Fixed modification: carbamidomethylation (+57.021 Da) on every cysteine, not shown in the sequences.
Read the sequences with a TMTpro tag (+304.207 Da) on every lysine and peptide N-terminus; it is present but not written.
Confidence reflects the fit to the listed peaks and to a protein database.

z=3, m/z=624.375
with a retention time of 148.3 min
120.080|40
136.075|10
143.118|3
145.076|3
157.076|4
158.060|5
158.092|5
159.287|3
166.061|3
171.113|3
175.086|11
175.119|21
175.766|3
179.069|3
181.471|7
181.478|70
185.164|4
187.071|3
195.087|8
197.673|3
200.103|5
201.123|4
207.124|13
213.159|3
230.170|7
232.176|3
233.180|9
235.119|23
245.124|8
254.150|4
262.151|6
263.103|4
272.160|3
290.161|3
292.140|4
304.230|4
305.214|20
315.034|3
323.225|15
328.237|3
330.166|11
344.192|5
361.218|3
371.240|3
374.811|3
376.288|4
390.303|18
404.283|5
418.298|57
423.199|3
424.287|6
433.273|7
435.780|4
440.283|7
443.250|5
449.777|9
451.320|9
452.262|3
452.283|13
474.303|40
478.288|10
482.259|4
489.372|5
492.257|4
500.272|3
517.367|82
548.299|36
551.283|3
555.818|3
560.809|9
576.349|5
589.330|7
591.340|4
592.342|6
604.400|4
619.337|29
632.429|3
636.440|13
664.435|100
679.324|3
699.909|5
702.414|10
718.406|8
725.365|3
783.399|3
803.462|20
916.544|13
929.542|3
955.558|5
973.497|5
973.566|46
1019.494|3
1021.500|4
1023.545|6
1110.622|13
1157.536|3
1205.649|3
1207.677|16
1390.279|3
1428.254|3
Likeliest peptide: IVFPHGITLDLVSR, probability 0.99
Matched intensity: 62%; Cleavages seen: 13 of 13; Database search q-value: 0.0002; Measured neutral mass: 1870.103 Da
Identified fragments:
* 120.080 = Imm-F
* 143.118 = GI-CO internal
* 158.092 = y1-NH3+
* 171.113 = GI internal
* 175.119 = y1+
* 185.164 = LV-CO internal
* 195.087 = HG internal
* 207.124 = PH-CO internal
* 213.159 = LV internal
* 235.119 = PH internal
* 245.124 = y2-NH3+
* 254.150 = GIT-H2O internal
* 262.151 = y2+
* 272.160 = GIT internal
* 292.140 = PHG internal
* 305.214 = intact tag
* 330.166 = TLD internal
* 344.192 = y3-NH3+
* 361.218 = y3+
* 390.303 = a1+
* 418.298 = b1+
* 443.250 = ITLD internal
* 449.777 = b5++
* 474.303 = y4+
* 478.288 = b6++
* 489.372 = a2+
* 517.367 = b2+
* 555.818 = y10++
* 576.349 = b8-H2O++
* 589.330 = y5+
* 636.440 = a3+
* 664.435 = b3+
* 702.414 = y6+
* 718.406 = y13-H2O++
* 803.462 = y7+
* 916.544 = y8+
* 973.566 = y9+
* 1110.622 = y10+
* 1207.677 = y11+

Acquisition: The study's record names Homo sapiens and Mus musculus. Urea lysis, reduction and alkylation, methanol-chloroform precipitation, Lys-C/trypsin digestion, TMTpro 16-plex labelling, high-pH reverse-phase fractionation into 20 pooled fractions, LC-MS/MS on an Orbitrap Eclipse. Experimental condition: run type: fraction series; material: hippocampus; tmt channels: wild type and Crbn knockout mice (4 each); fraction: 10. Proteolytic enzyme: trypsin. Mass spectrometer: Orbitrap Eclipse. Fragmentation method: HCD.